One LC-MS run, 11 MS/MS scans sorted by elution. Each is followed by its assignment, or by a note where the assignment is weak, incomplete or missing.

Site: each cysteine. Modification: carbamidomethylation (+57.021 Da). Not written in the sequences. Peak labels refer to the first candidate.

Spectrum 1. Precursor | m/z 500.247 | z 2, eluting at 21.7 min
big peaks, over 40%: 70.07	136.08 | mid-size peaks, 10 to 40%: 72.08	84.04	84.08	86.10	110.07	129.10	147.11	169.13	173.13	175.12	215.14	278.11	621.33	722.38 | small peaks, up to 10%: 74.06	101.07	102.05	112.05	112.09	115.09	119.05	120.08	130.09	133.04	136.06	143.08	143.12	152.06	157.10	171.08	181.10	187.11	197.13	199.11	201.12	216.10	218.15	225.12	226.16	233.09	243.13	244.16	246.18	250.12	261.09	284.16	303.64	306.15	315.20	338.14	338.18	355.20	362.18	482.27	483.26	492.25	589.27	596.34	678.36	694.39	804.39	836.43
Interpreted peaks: 70.07 = immonium P; 72.08 = immonium V; 74.06 = immonium T; 112.09 = immonium R-NH3; 136.08 = immonium Y; 169.13 = internal-PV-CO; 175.12 = y1; 181.10 = internal-TP-H2O; 187.11 = internal-VS; 197.13 = internal-PV; 199.11 = internal-TP; 216.10 = internal-NT; 250.12 = a2; 261.09 = b2-NH3; 278.11 = b2; 284.16 = internal-PVS; 338.18 = y2; 621.33 = y5; 722.38 = y6; 836.43 = y7
Leading candidate: YNTPVSYR
Estimated probability: 0.95
Other candidates: none found
Species: Homo sapiens
Residues whose order the peaks leave open: P4-S6

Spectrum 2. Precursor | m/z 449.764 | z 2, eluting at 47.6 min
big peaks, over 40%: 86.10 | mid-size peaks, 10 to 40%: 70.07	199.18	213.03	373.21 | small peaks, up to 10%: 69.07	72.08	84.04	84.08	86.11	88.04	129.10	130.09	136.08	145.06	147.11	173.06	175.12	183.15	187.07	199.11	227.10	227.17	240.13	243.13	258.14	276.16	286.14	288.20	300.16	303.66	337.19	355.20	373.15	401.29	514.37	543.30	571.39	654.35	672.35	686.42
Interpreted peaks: 70.07 = immonium P; 84.04 = immonium E-H2O; 84.08 = immonium K-NH3; 86.10 = immonium L/I; 129.10 = y1-H2O; 130.09 = y1-NH3; 147.11 = y1; 187.07 = internal-EG; 199.11 = internal-PE-CO; 199.18 = a2; 227.10 = internal-PE; 227.17 = b2; 243.13 = internal-IE; 258.14 = y2-H2O; 276.16 = y2; 300.16 = internal-IEG; 355.20 = y3-H2O; 373.21 = y3; 654.35 = y6-H2O; 672.35 = y6
Leading candidate: LIEGLPEK
Estimated probability: 0.99
Other candidates: none found
Species: Homo sapiens
Residues whose order the peaks leave open: E3-L5

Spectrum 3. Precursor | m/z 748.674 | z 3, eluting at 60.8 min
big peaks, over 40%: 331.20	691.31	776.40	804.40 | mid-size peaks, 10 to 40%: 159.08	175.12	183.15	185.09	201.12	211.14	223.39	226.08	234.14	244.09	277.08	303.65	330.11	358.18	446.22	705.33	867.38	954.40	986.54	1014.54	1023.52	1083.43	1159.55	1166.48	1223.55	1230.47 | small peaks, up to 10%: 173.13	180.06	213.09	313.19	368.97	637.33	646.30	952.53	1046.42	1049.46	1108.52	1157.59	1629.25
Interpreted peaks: 183.15 = internal-LP-CO; 185.09 = internal-PS; 211.14 = internal-LP; 213.09 = internal-DP; 234.14 = y2; 277.08 = internal-M(+15.99)E; 313.19 = y3-H2O; 331.20 = y3; 358.18 = internal-PIM(+15.99); 446.22 = y4; 691.31 = b6; 776.40 = a7; 804.40 = b7; 867.38 = y7; 954.40 = y8; 986.54 = a9; 1014.54 = b9; 1049.46 = b18++; 1083.43 = y9; 1166.48 = y10-CH4SO; 1230.47 = y10
Leading candidate: YREANGLPIM(+15.99)ESNCFDPSK
Estimated probability: 0.99
Other candidates: none found
Species: Homo sapiens
Residues whose order the peaks leave open: Y1-G6, P8-I9, N13-F15

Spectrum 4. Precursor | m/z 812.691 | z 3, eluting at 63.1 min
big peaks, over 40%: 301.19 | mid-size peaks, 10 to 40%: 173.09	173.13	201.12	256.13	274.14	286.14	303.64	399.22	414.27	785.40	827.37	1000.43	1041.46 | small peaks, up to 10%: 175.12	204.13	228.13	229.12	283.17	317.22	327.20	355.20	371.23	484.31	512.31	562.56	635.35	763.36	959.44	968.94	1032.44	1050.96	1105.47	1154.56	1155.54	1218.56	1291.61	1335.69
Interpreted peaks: 173.09 = b2; 175.12 = y1; 256.13 = b3-H2O; 274.14 = b3; 355.20 = b4-H2O; 827.37 = y7; 1000.43 = y19-CH4SO++; 1032.44 = y19++; 1105.47 = y9; 1218.56 = y10; 1291.61 = y11-CH4SO
Leading candidate: TATVGGAM(+15.99)MGSTHIYDM(+15.99)STVMSR
Estimated probability: 0.30
Other candidates: TATVGGAMM(+15.99)GSTHIYDM(+15.99)STVMSR (0.30); TATVGGAM(+15.99)MGSTHIYDMSTVM(+15.99)SR (0.15); TATVGGAMM(+15.99)GSTHIYDMSTVM(+15.99)SR (0.15)
Positional isomers that this scan does not fully resolve.
Species: Homo sapiens

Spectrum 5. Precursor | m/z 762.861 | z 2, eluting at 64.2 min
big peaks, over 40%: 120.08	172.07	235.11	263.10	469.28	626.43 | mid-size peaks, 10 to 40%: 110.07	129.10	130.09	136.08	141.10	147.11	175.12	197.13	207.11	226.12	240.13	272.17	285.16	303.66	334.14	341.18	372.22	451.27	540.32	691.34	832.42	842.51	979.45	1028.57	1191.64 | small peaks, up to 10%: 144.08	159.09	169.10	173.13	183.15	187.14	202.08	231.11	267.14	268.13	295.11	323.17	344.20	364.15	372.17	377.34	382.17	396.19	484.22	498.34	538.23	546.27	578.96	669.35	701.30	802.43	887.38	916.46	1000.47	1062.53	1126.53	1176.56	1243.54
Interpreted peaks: 120.08 = immonium F; 129.10 = y1-H2O; 130.09 = y1-NH3; 136.08 = immonium Y; 141.10 = internal-AP-CO; 144.08 = a2; 147.11 = y1; 169.10 = internal-AP; 172.07 = b2; 226.12 = internal-PGA; 267.14 = b3-H2O; 268.13 = b3-NH3; 285.16 = b3; 295.11 = internal-FM(+15.99); 323.17 = internal-APPG; 364.15 = internal-YEA; 372.22 = y4; 382.17 = b4-NH3; 469.28 = y5; 540.32 = y6; 546.27 = b5; 669.35 = y7; 832.42 = y8; 979.45 = y9; 1062.53 = y10-CH4SO; 1126.53 = y10; 1176.56 = y11-CH4SO
Leading candidate: NGLNFM(+15.99)YEAPPGAK
Estimated probability: 0.99
Other candidates: none found
Species: Homo sapiens
Residues whose order the peaks leave open: N1-G2, P11-A13

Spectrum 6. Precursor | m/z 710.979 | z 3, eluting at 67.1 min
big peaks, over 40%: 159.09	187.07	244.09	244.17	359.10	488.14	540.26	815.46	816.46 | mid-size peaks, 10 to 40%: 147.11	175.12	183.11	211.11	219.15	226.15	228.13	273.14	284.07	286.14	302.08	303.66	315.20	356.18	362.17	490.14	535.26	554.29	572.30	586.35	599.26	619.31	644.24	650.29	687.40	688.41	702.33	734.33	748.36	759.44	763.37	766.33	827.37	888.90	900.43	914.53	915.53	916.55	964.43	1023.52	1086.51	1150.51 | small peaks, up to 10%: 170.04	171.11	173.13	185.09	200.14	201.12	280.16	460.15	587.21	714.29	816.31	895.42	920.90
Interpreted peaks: 159.09 = immonium W; 175.12 = y1; 200.14 = a2; 211.11 = b2-NH3; 228.13 = b2; 535.26 = y4-CH4SO; 599.26 = y4; 650.29 = y5-CH4SO; 714.29 = y5; 734.33 = y11-CH4SO++; 763.37 = y6-CH4SO; 766.33 = y11++; 827.37 = y6; 900.43 = y7-CH4SO; 964.43 = y7; 1086.51 = y8-CH4SO; 1150.51 = y8
Leading candidate: LNWGEPM(+15.99)HWHLDM(+15.99)YNR
Estimated probability: 0.90
Other candidates: none found
Species: Homo sapiens
Residues whose order the peaks leave open: L1-N2, W3-E5, P6-H8, M13-N15
Further peaks fit a co-eluting peptide: CTGGEVGATSALAPK (2+), giving 147.11 = y1; 244.17 = y2; 315.20 = y3; 586.35 = y6; 687.40 = y7; 815.46 = y9; 914.53 = y10

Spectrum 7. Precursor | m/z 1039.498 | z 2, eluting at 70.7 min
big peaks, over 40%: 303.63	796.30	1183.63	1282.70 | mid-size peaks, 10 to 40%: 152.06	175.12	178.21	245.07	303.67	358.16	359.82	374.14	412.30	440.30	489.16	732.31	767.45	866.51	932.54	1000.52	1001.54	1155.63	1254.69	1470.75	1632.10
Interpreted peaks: 374.14 = internal-PEM(+15.99); 412.30 = a4; 440.30 = b4; 489.16 = internal-PEM(+15.99)D; 767.45 = b7; 796.30 = y7; 866.51 = b8; 1155.63 = a11; 1183.63 = b11; 1282.70 = b12
Leading candidate: RLAVPTEVSTEVPEM(+15.99)DTST
Estimated probability: 0.90
Other candidates: none found
Species: Homo sapiens
Residues whose order the peaks leave open: R1-V4, P5-E7, S9-E11, P13-T19

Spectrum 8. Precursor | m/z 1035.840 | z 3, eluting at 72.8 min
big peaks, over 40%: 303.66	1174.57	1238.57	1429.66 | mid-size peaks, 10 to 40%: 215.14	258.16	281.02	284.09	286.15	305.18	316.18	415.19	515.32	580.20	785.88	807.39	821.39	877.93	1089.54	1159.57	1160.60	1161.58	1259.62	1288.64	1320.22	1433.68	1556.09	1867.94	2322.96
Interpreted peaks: 215.14 = b2; 316.18 = b3; 785.88 = b14++; 821.39 = b15++; 877.93 = b16++; 1174.57 = y12-CH4SO; 1238.57 = y12; 1433.68 = b13; 1867.94 = b17
Leading candidate: TLTSQDDKPLNYGHALLPGEGAAM(+15.99)AEYVK
Estimated probability: 0.90
Other candidates: none found
Species: Homo sapiens
Residues whose order the peaks leave open: T1-L2, S4-G13, P18-K29

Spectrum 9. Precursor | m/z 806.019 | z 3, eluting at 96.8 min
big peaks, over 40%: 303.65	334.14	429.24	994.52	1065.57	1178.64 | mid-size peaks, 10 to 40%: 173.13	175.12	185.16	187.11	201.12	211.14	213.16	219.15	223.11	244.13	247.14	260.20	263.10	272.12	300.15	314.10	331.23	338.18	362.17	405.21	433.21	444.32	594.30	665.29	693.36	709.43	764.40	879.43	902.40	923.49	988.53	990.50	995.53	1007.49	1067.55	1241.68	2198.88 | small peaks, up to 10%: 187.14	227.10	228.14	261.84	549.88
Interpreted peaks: 175.12 = y1; 244.13 = a3; 272.12 = b3; 338.18 = y2; 594.30 = y4; 693.36 = y5; 764.40 = y6; 879.43 = y7; 1007.49 = y8
Leading candidate: DGVLTEAM(+15.99)MDACVQDAVQQYR
Estimated probability: 0.50
Other candidates: DGVLTEAMM(+15.99)DACVQDAVQQYR (0.40)
Positional isomers that this scan does not fully resolve.
Species: Homo sapiens
Further peaks fit a co-eluting peptide: ADFVLAANSYDLAIK (2+), giving 260.20 = y2; 331.23 = y3; 334.14 = b3; 433.21 = b4; 444.32 = y4; 923.49 = y8; 994.52 = y9; 1178.64 = y11

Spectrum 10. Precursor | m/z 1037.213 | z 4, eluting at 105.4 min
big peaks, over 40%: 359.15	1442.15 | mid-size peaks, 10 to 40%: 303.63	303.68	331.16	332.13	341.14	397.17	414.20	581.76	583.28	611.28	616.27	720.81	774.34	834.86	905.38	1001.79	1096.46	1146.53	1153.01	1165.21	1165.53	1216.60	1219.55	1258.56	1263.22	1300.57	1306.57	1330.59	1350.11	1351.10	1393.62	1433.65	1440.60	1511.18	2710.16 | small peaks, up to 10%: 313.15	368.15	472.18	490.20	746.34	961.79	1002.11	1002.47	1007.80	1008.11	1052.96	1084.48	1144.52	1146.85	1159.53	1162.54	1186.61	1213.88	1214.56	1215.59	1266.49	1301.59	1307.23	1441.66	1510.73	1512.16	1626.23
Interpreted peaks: 331.16 = a4; 332.13 = internal-AEM; 341.14 = b4-H2O; 359.15 = b4; 368.15 = internal-TEH; 472.18 = b5-H2O; 490.20 = b5; 581.76 = y8++; 616.27 = y4; 720.81 = y10++; 834.86 = y12++; 961.79 = y24+++; 1052.96 = y16++; 1096.46 = y17++; 1144.52 = y8-H2O; 1153.01 = y18++; 1162.54 = y8; 1219.55 = y31+++; 1263.22 = y32+++; 1301.59 = y21++; 1350.11 = y22++; 1393.62 = y23++; 1433.65 = y24-NH3++; 1440.60 = y10; 1442.15 = y24++
Leading candidate: SAAEMYGSVTEHPSPSPLLSSSFDLDYDFQRDYYDR
Estimated probability: 0.90
Other candidates: none found
Species: Homo sapiens
Residues whose order the peaks leave open: S1-E4, Y6-H12, S16-L18, S21-D24, L25-D26, Y27-D28, F29-D32, Y33-R36

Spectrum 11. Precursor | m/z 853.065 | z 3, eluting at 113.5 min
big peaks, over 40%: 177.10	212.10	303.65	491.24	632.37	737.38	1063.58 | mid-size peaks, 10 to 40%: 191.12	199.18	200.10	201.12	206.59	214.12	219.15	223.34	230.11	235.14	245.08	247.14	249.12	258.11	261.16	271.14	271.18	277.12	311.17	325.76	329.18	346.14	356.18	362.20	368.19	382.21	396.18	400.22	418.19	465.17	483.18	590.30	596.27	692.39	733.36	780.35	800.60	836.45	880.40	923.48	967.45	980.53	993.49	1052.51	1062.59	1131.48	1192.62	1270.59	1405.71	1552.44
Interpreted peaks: 212.10 = b3-H2O; 230.11 = b3; 261.16 = y2; 311.17 = b4-H2O; 329.18 = b4; 362.20 = y3; 382.21 = b5-H2O; 400.22 = b5; 491.24 = y4; 590.30 = y5; 737.38 = y6; 836.45 = y7; 923.48 = y8; 1052.51 = y9
Leading candidate: GATVADSLDEQEAAFESVFVETNK
Estimated probability: 0.90
Other candidates: none found
Species: Homo sapiens
Residues whose order the peaks leave open: G1-T3, D6-F15, N23-K24

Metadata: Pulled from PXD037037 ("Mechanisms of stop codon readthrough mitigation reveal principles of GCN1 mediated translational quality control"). Species in the dataset: Caenorhabditis elegans and Homo sapiens. Peptides were generated by digestion with trypsin. Instrument = Q Exactive HF; fragmentation = HCD.